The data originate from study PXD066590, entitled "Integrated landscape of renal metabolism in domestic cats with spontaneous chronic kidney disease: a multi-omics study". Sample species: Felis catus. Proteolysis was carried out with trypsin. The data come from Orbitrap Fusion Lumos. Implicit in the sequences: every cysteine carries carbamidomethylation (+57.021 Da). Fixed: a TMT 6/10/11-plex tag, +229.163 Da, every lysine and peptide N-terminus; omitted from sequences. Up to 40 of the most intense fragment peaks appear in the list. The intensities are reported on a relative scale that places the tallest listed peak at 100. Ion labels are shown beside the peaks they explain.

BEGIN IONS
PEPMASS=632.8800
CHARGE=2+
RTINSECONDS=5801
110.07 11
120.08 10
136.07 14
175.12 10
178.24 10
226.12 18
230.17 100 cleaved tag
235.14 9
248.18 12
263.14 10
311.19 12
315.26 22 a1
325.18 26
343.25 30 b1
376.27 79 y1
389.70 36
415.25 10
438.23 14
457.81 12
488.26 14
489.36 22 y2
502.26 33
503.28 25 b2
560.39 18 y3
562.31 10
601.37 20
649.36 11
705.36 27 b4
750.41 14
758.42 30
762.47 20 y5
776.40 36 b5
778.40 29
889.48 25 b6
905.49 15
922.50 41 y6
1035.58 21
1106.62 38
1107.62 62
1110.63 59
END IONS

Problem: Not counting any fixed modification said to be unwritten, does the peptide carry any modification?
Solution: No, nothing to report.

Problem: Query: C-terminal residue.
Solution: K (lysine).

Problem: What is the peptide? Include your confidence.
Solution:
- LCMAALK (0.98)

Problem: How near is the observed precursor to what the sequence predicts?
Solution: Calc. m/z 632.8797, error +0.4 ppm.

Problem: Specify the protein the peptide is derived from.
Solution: Vitamin D-binding protein (GC, Q3MHN5, Bos taurus), residues 121 to 127 (not unique: other genes encoding it, 1).